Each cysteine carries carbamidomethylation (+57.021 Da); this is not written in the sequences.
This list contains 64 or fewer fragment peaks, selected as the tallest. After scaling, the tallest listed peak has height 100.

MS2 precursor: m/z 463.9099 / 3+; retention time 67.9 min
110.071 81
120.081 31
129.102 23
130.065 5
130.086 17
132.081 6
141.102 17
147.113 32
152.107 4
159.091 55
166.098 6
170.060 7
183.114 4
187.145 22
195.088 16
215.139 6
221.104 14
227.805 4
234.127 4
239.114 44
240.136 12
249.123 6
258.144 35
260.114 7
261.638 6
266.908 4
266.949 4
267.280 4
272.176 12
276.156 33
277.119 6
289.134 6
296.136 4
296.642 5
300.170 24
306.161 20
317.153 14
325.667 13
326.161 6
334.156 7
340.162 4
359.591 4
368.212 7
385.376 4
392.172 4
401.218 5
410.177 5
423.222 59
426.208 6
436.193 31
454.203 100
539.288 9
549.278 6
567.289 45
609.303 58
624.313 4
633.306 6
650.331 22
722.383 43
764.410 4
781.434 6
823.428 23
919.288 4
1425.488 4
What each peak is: y1 at 147.113; y2 at 276.156; y3 at 423.222; y4 at 609.303; y5 at 722.383; y6 at 823.428; b2 at 239.114; b3 at 340.162; b4 at 454.203; b5 at 567.289; y1-H2O at 129.102; y1-NH3 at 130.086; y2-H2O at 258.144; y4-NH3(2+) at 296.642; b2-H2O at 221.104; b4-H2O at 436.193; b5-H2O at 549.278; b6-H2O at 650.331; b6-H2O(2+) at 325.667; b6-NH3(2+) at 326.161; a4 at 426.208; int(LT-CO) at 187.145; int(LT) at 215.139; int(FE-CO) at 249.123; int(LW-CO) at 272.176; int(FE) at 277.119; int(LW) at 300.170; int(WF-CO) at 306.161; int(WF) at 334.156; int(TLW) at 401.218; Imm-H at 110.071; Imm-F at 120.081; Imm-W at 159.091
Proposed peptide: HTTNLTLWFEK (99%)
Modifications: none; Molecular formula: C65H96N16O18; Calculated monoisotopic mass: 1388.7089 Da; Error: -0.7 ppm; Matched intensity: 82%; Measured neutral mass: 1388.708 Da; Order not fixed by the main ion series: H1-T2

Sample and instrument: Sample from Homo sapiens. Digestion was done with trypsin. Fragmentation was done with HCD.